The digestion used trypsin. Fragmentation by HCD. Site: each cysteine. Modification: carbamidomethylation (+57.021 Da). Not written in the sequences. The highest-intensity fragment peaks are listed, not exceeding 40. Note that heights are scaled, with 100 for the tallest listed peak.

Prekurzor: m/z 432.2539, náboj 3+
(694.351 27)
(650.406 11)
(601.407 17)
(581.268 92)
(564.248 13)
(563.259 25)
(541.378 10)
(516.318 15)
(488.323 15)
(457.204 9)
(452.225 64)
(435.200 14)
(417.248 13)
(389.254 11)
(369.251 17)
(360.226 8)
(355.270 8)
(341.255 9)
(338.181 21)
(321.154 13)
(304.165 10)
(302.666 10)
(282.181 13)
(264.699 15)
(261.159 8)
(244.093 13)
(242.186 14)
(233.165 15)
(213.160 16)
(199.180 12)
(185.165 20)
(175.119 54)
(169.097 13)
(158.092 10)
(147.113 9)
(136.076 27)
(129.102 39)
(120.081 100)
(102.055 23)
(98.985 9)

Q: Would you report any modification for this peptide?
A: Modifications to report: none.

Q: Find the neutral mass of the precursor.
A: 1293.740 Da, obtained as 3 × (m/z − 1.00728).

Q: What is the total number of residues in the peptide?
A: The peptide has 10 residues.

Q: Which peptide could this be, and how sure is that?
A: LKLVFLENYR
Estimated confidence: 98%

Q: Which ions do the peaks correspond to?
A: 102.055 -> imm E, 120.081 -> imm F, 136.076 -> imm Y, 158.092 -> y1-NH3+, 175.119 -> y1+, 185.165 -> internal LV-CO, 213.160 -> internal LV, 233.165 -> internal FL-CO, 242.186 -> b2+, 244.093 -> internal EN, 261.159 -> internal FL, 321.154 -> y2-NH3+, 338.181 -> y2+, 341.255 -> internal KLV, 355.270 -> b3+, 360.226 -> internal LVF, 435.200 -> y3-NH3+, 452.225 -> y3+, 488.323 -> internal KLVF, 563.259 -> y4-H2O+, 581.268 -> y4+, 601.407 -> b5+, 694.351 -> y5+